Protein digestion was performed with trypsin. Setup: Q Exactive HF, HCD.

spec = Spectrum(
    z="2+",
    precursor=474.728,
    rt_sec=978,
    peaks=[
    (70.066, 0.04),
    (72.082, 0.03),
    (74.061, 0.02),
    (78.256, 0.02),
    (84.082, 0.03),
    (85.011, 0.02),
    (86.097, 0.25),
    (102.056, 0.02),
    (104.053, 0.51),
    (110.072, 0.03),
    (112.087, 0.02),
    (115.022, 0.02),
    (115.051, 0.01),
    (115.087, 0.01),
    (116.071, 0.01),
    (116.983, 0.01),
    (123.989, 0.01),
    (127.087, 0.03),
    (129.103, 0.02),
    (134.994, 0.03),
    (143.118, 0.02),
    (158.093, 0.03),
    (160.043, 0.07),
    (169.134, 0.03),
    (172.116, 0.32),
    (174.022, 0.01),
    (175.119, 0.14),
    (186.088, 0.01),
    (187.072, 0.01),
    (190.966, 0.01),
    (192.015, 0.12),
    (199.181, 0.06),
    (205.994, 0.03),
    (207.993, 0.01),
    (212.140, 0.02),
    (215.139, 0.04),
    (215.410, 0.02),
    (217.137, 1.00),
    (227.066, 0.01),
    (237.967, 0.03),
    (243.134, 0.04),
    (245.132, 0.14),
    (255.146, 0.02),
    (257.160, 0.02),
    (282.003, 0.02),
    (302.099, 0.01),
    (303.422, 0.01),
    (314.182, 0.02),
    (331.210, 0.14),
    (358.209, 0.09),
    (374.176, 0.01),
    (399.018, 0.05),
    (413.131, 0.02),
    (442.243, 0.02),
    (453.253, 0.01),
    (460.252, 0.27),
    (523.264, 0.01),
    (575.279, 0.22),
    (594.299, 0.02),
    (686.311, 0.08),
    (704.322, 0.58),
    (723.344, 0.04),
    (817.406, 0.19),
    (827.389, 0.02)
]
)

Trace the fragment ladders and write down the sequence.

The uncharged mass of the precursor at m/z 474.728 (2+) is 947.441 Da.

y-ion series, C-terminus onward, starting at 19.018 (water plus a proton):
y1 175.119: +156.101 = R
y(n) 331.210: +156.091 = maybe R, or G + V; order not shown
y(n) 460.252: +129.042 = E
y(n) 575.279: +115.027 = D
y(n) 704.322: +129.043 = E
y(n) 817.406: +113.084 = L/I
Going from the last y ion to the whole peptide (MH+): 131.04 = M

b-ion ladder, read starting at the N-terminus, from a single proton (1.007):
b2 245.132: +244.125 = maybe F + P, or L/I + M; order not shown
b3 374.176: +129.044 = E

That gives MLEDE[156.091]R; these steps do not settle the rest. Any L could be I.

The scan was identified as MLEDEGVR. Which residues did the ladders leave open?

156.091: GV, 156.090 by calculation
Its calculated mass is 947.438 Da, and the precursor gives 947.441.

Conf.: confident
Fragment assignments:
ion	m/z
imm V	72.082
imm L/I	86.097
imm E	102.056
imm M	104.053
imm R-NH3	112.087
y1-NH3	158.093
y1	175.119
internal EG	187.072
internal LE-CO	215.139
a2	217.137
internal LE	243.134
b2	245.132
y2-NH3	257.160
internal DEG	302.099
y3-NH3	314.182
y3	331.210
b3	374.176
y4-H2O	442.243
y4	460.252
y5	575.279
y6-H2O	686.311
y6	704.322
y7	817.406